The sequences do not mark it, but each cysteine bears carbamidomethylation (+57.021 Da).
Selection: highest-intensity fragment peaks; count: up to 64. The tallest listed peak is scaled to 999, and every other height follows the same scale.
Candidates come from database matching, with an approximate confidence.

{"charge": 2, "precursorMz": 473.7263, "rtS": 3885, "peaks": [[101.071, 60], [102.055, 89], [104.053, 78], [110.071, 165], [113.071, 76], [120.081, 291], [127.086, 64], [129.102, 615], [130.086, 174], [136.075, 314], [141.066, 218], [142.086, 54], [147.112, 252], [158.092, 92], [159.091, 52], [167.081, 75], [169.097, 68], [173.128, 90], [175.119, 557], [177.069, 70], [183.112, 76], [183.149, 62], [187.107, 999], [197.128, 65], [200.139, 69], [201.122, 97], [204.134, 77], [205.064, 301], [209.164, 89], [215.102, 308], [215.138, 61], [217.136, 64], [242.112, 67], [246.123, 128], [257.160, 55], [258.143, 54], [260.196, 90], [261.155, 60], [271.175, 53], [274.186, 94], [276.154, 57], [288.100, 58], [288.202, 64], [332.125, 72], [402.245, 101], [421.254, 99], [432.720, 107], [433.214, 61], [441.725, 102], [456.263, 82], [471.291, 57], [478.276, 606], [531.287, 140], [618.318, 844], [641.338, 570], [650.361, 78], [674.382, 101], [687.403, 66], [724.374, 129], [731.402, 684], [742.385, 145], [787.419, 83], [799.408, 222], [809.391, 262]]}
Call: M[Oxidation]GTYGFVR (prob. 99%)
Modified residues: oxidation on M1 | Calculated monoisotopic mass: 945.4378 Da | Backbone bonds with an ion: 7 of 7 | Residues the ladder does not order: none
Peak assignments: 478.276 = y4, 641.338 = y5, 175.119 = y1, 136.075 = imm Y, 205.064 = b2, 120.081 = imm F, 799.408 = y7, 141.066 = b2-CH4SO, 742.385 = y6, 724.374 = y6-H2O, 441.725 = p-CH4SO++, 421.254 = y3, 274.186 = y2, 158.092 = y1-NH3, 104.053 = imm M, 177.069 = a2, 242.112 = b3-CH4SO, 288.100 = b3-H2O, 257.160 = y2-NH3

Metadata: Sample conditions: organism: microbial mat metagenome (Epsilon- and Gammaproteobacteria); material: filamentous microbial biofilm; setting: shallow-water marine gas vent, about 3 m depth; extract: total protein, Laemmli buffer and urea, in-gel trypsin digest; method: label-free nanoLC-MS/MS, C18, Q Exactive HF, data-dependent acquisition. Enzyme: trypsin.